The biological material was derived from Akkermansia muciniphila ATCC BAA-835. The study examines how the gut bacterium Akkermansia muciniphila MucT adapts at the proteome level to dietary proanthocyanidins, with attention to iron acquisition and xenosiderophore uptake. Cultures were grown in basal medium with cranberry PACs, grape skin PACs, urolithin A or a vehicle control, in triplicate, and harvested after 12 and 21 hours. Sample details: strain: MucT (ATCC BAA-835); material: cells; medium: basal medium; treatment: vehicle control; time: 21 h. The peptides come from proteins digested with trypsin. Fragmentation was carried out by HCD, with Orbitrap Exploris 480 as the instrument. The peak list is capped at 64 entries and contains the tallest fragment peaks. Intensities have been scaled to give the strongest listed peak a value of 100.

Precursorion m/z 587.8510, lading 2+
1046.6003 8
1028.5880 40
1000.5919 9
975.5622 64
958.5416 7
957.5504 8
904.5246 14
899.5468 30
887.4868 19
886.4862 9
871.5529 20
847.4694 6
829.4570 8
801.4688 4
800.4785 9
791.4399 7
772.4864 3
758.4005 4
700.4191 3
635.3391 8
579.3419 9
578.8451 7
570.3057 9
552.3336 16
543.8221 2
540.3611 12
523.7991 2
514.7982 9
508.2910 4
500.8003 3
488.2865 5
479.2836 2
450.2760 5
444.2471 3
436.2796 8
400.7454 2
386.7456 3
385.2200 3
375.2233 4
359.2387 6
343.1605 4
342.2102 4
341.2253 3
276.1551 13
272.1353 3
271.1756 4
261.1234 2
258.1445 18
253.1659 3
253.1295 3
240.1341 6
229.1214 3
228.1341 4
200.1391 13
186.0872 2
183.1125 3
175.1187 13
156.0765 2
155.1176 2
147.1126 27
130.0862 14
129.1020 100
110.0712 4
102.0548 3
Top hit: AKALRPYVEK
Match probability: 0.99
Mods: none
Elemental formula: C54H91N15O14
Theoretical neutral mass: 1173.6870 Da
Precursor mass error: +0.4 ppm
Explained intensity: 76%
Source protein: Large ribosomal subunit protein bL17 (rplQ, B2UL54)
Position in protein: 41-50
Order taken from the database: P6-Y7
Fragment annotation: imm(E) at 102.0548, y1-H2O+ at 129.1020, y1-NH3+ at 130.0862, y1+ at 147.1126, b2-NH3+ at 183.1125, b2+ at 200.1391, b3-H2O+ at 253.1659, y2-H2O+ at 258.1445, int(PY) at 261.1234, b3+ at 271.1756, y2+ at 276.1551, y3+ at 375.2233, b7++ at 400.7454, b8++ at 450.2760, y8-H2O++ at 479.2836, y8++ at 488.2865, b9++ at 514.7982, b5+ at 540.3611, y9-NH3++ at 543.8221, y9++ at 552.3336, parent-H2O++ at 578.8451, parent-NH3++ at 579.3419, y5+ at 635.3391, a7+ at 772.4864, y6+ at 791.4399, b7+ at 800.4785, a8+ at 871.5529, b8+ at 899.5468, y7+ at 904.5246, y8-H2O+ at 957.5504, y8-NH3+ at 958.5416, y8+ at 975.5622, a9+ at 1000.5919, b9+ at 1028.5880